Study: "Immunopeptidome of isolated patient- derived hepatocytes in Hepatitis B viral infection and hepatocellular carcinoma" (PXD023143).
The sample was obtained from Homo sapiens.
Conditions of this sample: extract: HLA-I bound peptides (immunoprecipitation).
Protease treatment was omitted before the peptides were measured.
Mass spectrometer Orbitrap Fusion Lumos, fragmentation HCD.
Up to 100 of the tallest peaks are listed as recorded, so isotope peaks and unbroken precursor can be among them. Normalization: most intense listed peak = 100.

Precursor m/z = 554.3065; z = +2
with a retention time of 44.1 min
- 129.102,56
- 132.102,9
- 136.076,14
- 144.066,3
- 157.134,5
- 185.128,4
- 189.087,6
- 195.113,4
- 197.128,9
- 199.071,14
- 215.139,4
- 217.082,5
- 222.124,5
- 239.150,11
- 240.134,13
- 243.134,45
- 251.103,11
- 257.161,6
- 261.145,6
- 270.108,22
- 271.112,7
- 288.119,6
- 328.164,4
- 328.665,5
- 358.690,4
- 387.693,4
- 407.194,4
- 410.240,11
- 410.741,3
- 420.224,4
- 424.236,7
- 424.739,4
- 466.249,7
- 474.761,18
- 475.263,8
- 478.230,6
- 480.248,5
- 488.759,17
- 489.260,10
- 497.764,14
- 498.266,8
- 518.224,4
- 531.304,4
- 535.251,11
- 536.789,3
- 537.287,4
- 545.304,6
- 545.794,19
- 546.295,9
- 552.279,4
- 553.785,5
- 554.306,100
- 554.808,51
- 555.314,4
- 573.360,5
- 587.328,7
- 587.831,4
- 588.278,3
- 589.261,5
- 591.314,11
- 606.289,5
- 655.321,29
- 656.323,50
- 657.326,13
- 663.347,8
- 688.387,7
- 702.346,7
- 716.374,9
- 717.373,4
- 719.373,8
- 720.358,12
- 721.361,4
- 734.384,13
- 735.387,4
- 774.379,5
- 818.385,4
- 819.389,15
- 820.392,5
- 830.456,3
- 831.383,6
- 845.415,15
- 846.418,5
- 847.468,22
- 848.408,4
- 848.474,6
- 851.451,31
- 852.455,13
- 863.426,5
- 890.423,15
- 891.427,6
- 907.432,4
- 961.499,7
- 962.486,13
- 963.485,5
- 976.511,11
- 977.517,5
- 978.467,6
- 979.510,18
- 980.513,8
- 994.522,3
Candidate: KQYDKALEI
P(correct): 99%
Modified residues: none
Monoisotopic mass: 1106.5972 Da
Precursor error: +1.1 ppm
Cleavages seen: 8 of 8
Protein's organism: Homo sapiens
Observed mass: 1106.598 Da
Residues the ladder does not order: none
Annotated peaks: 132.102: y1, 136.076: imm. Y, 239.150: b2-H2O, 240.134: b2-NH3, 243.134: y2-H2O, 257.161: b2, 261.145: y2, 358.690: b6-H2O++, 407.194: internal-YDK, 420.224: b3, 424.236: b7++, 424.739: b7++ iso1, 478.230: internal-YDKA, 480.248: b8-NH3++, 488.759: b8++, 489.260: b8++ iso1, 518.224: b4-NH3, 535.251: b4, 545.304: parent-H2O++, 545.794: parent-NH3++, 546.295: parent-NH3++ iso1, 554.306: parent++, 554.808: parent++ iso1, 555.314: parent++ iso2, 573.360: y5, 663.347: b5, 688.387: y6, 716.374: b6-H2O, 717.373: b6-H2O iso1, 734.384: b6, 735.387: b6 iso1, 847.468: b7, 848.474: b7 iso1, 851.451: y7, 852.455: y7 iso1, 961.499: y8-H2O, 962.486: y8-NH3, 963.485: y8-NH3 iso1, 976.511: b8, 977.517: b8 iso1, 979.510: y8, 980.513: y8 iso1